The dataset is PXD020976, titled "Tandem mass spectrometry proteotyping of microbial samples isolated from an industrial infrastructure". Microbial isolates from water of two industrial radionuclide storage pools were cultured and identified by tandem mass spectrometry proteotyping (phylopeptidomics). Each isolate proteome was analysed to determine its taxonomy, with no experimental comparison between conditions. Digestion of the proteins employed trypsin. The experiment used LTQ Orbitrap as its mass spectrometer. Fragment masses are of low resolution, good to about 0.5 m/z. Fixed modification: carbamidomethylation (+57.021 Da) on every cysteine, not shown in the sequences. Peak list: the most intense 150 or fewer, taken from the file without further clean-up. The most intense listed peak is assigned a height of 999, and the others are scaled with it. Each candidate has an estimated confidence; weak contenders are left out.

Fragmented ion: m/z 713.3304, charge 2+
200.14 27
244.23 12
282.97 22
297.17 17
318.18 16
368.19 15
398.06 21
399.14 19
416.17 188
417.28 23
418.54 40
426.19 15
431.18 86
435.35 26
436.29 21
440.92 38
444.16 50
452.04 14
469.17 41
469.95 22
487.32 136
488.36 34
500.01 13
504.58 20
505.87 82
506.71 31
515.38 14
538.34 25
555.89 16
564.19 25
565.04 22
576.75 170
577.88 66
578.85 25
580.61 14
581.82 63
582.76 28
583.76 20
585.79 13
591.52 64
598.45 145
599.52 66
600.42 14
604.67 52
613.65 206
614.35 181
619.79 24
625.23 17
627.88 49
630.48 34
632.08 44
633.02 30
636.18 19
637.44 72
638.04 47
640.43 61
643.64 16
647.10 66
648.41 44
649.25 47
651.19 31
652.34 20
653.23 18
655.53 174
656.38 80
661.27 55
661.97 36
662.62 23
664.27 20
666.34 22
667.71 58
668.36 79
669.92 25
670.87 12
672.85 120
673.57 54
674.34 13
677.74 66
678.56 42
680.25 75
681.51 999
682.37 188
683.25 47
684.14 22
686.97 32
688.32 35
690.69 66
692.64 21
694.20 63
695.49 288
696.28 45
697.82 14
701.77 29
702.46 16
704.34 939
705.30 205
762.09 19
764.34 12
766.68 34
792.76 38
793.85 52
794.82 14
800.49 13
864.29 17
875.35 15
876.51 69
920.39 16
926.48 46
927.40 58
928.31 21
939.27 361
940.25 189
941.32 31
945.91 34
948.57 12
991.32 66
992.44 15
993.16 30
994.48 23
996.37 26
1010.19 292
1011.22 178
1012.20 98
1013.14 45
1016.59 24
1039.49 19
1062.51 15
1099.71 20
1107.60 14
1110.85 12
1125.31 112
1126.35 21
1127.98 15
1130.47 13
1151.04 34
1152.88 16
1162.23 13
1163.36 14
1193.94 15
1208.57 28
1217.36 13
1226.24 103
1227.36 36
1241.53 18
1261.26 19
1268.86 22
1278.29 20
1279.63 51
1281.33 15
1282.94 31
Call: AKTDAPM(ox)MECKK
Probability: 80%
Also possible: AKTDAPMM(ox)ECKK (prob. 20%)
The doubt is over which residue is modified.
Protein: Elongation factor Ts (tsf, B2UB07); Measured neutral mass: 1424.646 Da
Marked peaks (top candidate): b2 = 200.14, b3-18 = 282.97, b4-18 = 398.06, b4 = 416.17, b4 iso1 = 417.28, b5-18 = 469.17, b5 = 487.32, b5 iso1 = 488.36, y8^2 = 505.87, y4 = 564.19, y10^2 = 613.65, y5 = 695.49, prec-18^2 = 704.34, y7 = 939.27, y7 iso1 = 940.25, b9 = 991.32, b9 iso1 = 992.44, y8 = 1010.19, y8 iso1 = 1011.22, y9 = 1125.31, y9 iso1 = 1126.35, y10 = 1226.24, y10 iso1 = 1227.36